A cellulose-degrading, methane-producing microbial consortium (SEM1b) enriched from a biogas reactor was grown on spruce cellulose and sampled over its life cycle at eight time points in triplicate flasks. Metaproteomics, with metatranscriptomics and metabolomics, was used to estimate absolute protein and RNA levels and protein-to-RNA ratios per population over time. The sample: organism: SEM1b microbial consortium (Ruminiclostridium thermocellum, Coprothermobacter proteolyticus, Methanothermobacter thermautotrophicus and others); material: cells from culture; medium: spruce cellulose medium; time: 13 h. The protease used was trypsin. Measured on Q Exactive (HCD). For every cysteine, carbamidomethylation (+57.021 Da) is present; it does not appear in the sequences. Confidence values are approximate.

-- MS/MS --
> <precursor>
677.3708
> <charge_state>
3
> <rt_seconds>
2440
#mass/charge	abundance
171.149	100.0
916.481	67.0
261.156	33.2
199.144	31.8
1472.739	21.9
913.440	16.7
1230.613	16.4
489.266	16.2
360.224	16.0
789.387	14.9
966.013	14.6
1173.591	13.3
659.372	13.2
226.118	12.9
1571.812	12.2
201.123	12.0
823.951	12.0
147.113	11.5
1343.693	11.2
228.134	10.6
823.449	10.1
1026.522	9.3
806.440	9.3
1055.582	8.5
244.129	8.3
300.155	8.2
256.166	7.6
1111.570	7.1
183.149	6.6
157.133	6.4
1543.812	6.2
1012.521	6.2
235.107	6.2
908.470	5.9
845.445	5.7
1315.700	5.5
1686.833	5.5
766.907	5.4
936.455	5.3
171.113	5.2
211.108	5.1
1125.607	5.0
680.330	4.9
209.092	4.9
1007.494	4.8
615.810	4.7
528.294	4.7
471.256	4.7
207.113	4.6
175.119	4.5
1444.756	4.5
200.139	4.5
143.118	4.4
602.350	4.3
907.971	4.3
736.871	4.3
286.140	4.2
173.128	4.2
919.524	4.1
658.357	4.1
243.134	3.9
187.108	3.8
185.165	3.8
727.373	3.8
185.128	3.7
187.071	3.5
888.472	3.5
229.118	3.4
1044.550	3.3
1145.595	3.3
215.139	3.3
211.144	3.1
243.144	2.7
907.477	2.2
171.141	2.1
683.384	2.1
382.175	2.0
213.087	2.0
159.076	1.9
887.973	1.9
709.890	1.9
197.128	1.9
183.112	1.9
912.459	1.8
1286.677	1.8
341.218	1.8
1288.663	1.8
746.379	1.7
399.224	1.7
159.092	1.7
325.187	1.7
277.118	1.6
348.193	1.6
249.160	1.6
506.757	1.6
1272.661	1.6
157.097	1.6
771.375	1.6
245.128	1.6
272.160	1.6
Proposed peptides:
1. VVGEINLRDDIFGIEVNK, probability 0.99
Modifications: none | Elemental formula: C90H148N24O29 | Intensity explained: 60% | Cleavages seen: 14 of 17 | Source protein: Large ribosomal subunit protein uL4 (rplD, A3DJH3) | Precursor neutral mass: 2029.091 Da | Residues whose order the peaks leave open: L7-D10
Peak labels: int GI-CO 143.118 | y1 147.113 | int VG 157.097 | int GE-CO 159.076 | int GI 171.113 | a2 171.149 | int GE 187.071 | b2 199.144 | int IN-CO 200.139 | int DI-CO 201.123 | int EI-CO 215.139 | int IN 228.134 | int DI 229.118 | int EI 243.134 | y2-H2O 243.144 | y2-NH3 244.129 | b3 256.166 | y2 261.156 | int VGE 286.140 | int GEI 300.155 | int INL 341.218 | y3 360.224 | int VGEI 399.224 | y4-H2O 471.256 | y4 489.266 | y5 602.350 | y6 659.372 | y12^2 709.890 | y13^2 766.907 | y7 806.440 | y14^2 823.449 | y14^2 M+1 823.951 | y15^2 887.973 | y15^2 M+1 888.472 | y16-H2O^2 907.477 | y16-NH3^2 907.971 | y16-NH3^2 M+1 908.470 | y16^2 916.481 | y8 919.524 | y17^2 966.013 | b10 1111.570 | y11-NH3 1288.663